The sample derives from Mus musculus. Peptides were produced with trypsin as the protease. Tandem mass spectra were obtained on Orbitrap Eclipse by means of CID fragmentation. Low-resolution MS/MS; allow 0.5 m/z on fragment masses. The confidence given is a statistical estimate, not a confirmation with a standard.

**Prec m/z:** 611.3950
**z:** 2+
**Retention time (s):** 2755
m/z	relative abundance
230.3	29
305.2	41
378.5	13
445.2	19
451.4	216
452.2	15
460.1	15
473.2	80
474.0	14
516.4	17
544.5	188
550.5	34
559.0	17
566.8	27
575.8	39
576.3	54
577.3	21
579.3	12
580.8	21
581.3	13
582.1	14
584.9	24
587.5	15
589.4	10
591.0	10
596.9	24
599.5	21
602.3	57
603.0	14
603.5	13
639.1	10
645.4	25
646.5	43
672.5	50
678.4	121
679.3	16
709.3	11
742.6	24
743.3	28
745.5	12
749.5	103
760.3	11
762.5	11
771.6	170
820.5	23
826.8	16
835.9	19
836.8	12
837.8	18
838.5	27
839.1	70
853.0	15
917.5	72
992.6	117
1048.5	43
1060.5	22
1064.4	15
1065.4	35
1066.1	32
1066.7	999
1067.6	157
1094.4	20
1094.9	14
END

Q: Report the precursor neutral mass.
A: By the relation M = (m/z − 1.00728) × 2, M is 1220.775 Da.

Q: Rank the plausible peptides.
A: (+304.21)-PAAAGVK(+304.21) [0.95]

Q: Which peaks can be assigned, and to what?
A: y1 451.4, y2 550.5, y4 678.4, y5 749.5, y6 820.5, b2 473.2, b3 544.5, b5 672.5, b6 771.6, y4 iso1 679.3